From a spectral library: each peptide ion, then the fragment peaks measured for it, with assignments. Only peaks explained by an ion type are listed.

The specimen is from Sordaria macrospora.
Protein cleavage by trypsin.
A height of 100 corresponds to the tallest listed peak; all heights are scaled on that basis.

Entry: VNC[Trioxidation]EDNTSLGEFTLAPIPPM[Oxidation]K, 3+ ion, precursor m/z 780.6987
(169.0966, 2) = int AP
(171.1130, 2) = int LG
(183.1486, 8) = int PI-CO
(187.0711, 4) = int GE
(211.1436, 5) = int PI
(214.1175, 3) = b2
(331.1238, 2) = int DNT
(365.1087, 2) = b3
(391.1990, 3) = y3
(424.2554, 27) = y4-CH4SO
(435.1864, 2) = int GEFT
(470.2408, 3) = y4-H2O
(488.2529, 100) = y4
(494.1541, 7) = b4
(609.1795, 3) = b5
(634.3882, 5) = y6-CH4SO
(698.3901, 40) = y6
(705.4266, 5) = y7-CH4SO
(769.4279, 22) = y7
(824.2683, 3) = b7
(882.5120, 4) = y8
(983.5570, 3) = y9
(1006.3583, 4) = b9-H2O
ID confidence: 0.90

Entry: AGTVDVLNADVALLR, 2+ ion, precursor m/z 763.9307
(175.1189, 8) = y1
(212.1025, 14) = b3-H2O
(215.1022, 4) = int VD
(230.1129, 15) = b3
(288.2026, 5) = y2
(311.1707, 10) = b4-H2O
(314.1699, 3) = int VDV
(316.1501, 5) = int TVD
(373.1716, 3) = int GTVD
(401.2869, 3) = y3
(426.1970, 21) = b5-H2O
(444.2047, 11) = b5
(472.3231, 9) = y4
(525.2673, 10) = b6-H2O
(571.3914, 24) = y5
(638.3528, 3) = b7-H2O
(686.4189, 16) = y6
(757.4558, 24) = y7
(854.4669, 5) = y8-NH3
(871.4988, 71) = y8
(967.5522, 3) = y9-NH3
(984.5819, 100) = y9
(1083.6527, 32) = y10
(1198.6777, 68) = y11
ID confidence: 0.99

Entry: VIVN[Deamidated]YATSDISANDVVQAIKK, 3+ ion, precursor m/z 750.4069
(185.1648, 100) = a2
(213.1596, 72) = b2
(215.1027, 5) = int VN[Deamidated]
(251.1026, 13) = int N[Deamidated]Y-CO
(275.2075, 14) = y2
(279.0972, 12) = int N[Deamidated]Y
(304.1121, 5) = int TSD
(350.1346, 11) = int N[Deamidated]YA
(375.1512, 7) = int ATSD
(378.1651, 7) = int VN[Deamidated]Y
(388.2910, 5) = y3
(459.3295, 10) = y4
(587.3867, 12) = y5
(686.4564, 18) = y6
(744.4059, 7) = y14++
(785.5219, 12) = y7
(830.4485, 17) = y16++
(900.5493, 10) = y8
(911.9813, 7) = y17++
(969.4960, 22) = y18++
(1014.5984, 22) = y9
(1019.0271, 23) = y19++
(1085.6296, 26) = y10
(1154.6427, 5) = y11-H2O
(1172.6621, 76) = y11
(1285.7439, 24) = y12
(1400.7705, 19) = y13
(1487.8115, 23) = y14
(1588.8516, 37) = y15
(1659.8875, 7) = y16
ID confidence: 0.99

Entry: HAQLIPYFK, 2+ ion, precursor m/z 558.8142
(84.0447, 9) = immonium Q-NH3
(84.0814, 26) = immonium K-NH3
(86.0969, 74) = immonium L/I
(101.0710, 6) = immonium Q
(110.0714, 89) = immonium H
(120.0810, 66) = immonium F
(129.1021, 45) = y1-H2O
(130.0863, 23) = y1-NH3
(136.0756, 14) = immonium Y
(147.1129, 47) = y1
(181.1084, 30) = a2
(209.1032, 75) = b2
(233.1287, 13) = int PY-CO
(261.1238, 18) = int PY
(276.1695, 10) = y2-H2O
(282.1685, 7) = b5++
(294.1806, 55) = y2
(313.1862, 13) = int AQL
(319.1508, 17) = b3-H2O
(337.1608, 19) = b3
(408.1898, 14) = int PYF
(450.2451, 48) = b4
(457.2427, 10) = y3
(535.3345, 14) = a5
(554.2960, 100) = y4
(563.3291, 77) = b5
(667.3807, 11) = y5
(780.4617, 6) = y6
(823.4487, 18) = b7
(908.5158, 13) = y7
(970.5051, 6) = b8
(979.5538, 25) = y8
ID confidence: 0.99

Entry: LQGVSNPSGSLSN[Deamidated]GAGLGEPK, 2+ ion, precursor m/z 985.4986
(225.1233, 5) = b2-NH3
(226.1546, 3) = y2-H2O
(242.1499, 20) = b2
(244.1658, 19) = y2
(299.1714, 19) = b3
(358.1721, 4) = int GVSN
(370.2444, 10) = a4
(398.2411, 6) = b4
(430.2296, 7) = y4
(543.3110, 4) = y5
(582.2887, 7) = b6-NH3
(599.3130, 5) = b6
(600.3350, 8) = y6
(686.3391, 9) = y15++
(728.3954, 21) = y8
(843.4240, 7) = y9
(930.4550, 18) = y10
(1043.5446, 8) = y11
(1130.5787, 10) = y12
(1187.5945, 15) = y13
(1274.6163, 9) = y14
(1353.6714, 7) = y15-H2O
(1371.6816, 100) = y15
(1485.7173, 13) = y16
(1572.7522, 25) = y17
(1728.8501, 7) = y19
ID confidence: 0.99